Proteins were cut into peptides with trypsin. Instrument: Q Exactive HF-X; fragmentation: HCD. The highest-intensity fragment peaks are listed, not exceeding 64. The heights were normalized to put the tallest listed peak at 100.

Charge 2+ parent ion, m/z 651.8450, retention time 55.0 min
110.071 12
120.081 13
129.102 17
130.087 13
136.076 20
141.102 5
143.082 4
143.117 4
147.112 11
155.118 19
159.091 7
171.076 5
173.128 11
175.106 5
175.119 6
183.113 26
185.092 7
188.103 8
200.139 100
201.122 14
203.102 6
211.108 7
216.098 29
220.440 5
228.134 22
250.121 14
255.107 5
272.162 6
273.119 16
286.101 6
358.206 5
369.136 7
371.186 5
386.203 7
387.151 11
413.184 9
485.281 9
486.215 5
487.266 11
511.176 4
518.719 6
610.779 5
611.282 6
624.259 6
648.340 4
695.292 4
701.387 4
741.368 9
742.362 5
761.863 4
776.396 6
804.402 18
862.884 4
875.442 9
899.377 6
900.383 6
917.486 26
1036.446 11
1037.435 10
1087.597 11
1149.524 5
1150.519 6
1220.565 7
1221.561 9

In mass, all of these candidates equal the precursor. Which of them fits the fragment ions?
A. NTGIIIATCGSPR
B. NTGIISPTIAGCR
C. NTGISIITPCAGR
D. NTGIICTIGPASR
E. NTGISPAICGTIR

Candidate D.

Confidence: confident
Annotation: 216.098 [b2], 917.486 [y9], 804.402 [y8], 273.119 [b3], 1087.597 [y11], 487.266 [y5], 188.103 [a2], 386.203 [b4], 272.162 [int TGI], 175.119 [y1], 255.107 [b3-H2O], 358.206 [a4], 701.387 [y7]
Likely co-fragmented peptide: NLDSTTVAIHDEEIYCK (3+, m/z 650.98): 147.112 [y1], 228.134 [b2], 250.121 [y2], 413.184 [y3], 899.377 [y7], 1036.446 [y8], 1149.524 [y9], 1220.565 [y10]